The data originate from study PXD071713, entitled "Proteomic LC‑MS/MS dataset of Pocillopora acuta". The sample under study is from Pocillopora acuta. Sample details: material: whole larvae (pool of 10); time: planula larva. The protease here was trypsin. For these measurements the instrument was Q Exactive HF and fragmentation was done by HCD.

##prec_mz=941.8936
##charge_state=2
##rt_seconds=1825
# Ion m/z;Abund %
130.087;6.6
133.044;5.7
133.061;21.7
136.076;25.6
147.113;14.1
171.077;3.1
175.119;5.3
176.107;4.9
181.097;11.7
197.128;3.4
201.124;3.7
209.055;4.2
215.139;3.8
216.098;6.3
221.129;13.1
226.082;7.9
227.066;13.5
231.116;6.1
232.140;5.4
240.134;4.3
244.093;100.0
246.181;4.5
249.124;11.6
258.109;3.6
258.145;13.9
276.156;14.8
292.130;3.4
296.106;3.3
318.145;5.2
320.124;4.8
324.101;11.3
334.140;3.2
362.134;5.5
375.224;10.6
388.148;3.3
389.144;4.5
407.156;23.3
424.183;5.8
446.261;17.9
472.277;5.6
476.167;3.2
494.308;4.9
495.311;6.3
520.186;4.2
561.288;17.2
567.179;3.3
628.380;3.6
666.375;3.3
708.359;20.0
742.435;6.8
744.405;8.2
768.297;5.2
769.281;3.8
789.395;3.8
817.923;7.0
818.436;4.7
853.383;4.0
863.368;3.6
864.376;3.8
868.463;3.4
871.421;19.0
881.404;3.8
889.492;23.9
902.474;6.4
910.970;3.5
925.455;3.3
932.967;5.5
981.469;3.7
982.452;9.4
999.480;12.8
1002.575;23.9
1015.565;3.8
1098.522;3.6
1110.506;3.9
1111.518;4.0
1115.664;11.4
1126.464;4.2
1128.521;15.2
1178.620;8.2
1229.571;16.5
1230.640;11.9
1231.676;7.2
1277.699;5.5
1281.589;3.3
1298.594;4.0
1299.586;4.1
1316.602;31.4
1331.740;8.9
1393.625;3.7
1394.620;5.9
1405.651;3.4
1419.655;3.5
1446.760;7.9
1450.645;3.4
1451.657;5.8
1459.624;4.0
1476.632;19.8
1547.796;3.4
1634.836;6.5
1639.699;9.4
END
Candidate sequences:
1. DQYC[Carbamidomethyl]STEQYFDAVEK (prob. 99%)
Modifications: carbamidomethylation on C4 | Formula: C81H115N19O31S | Monoisotopic mass: 1881.7727 Da | Matched intensity: 54% | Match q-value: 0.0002 | Measured neutral mass: 1881.773 Da
Fragment assignments: 244.093 [b2], 1316.602 [y11], 136.076 [imm. Y], 407.156 [b3], 708.359 [y6], 1476.632 [y12], 871.421 [y7], 446.261 [y4], 561.288 [y5], 1229.571 [y10], 1128.521 [y9], 276.156 [y2], 147.113 [y1], 258.145 [y2-H2O], 227.066 [b2-NH3], 999.480 [y8], 324.101 [int YC[Carbamidomethyl]], 375.224 [y3], 982.452 [y8-NH3], 1639.699 [y13], 226.082 [b2-H2O], 130.087 [y1-NH3], 216.098 [a2], 133.044 [imm. C(cam)], 389.144 [b3-H2O], 1299.586 [y11-NH3], 1111.518 [y9-H2O isotope], 1298.594 [y11-H2O], 1110.506 [y9-H2O], 981.469 [y8-H2O], 258.109 [int EQ], 292.130 [int QY], 296.106 [int YC[Carbamidomethyl]-CO], 334.140 [int FDA]
Probably co-isolated: FTSTDTDIIFNRPEVK, 2+, precursor 941.98. Ions: 246.181 [y2], 249.124 [b2], 472.277 [y4], 628.380 [y5], 889.492 [y7], 1002.575 [y8], 1115.664 [y9], 1331.740 [y11], 1446.760 [y12], 1634.836 [y14]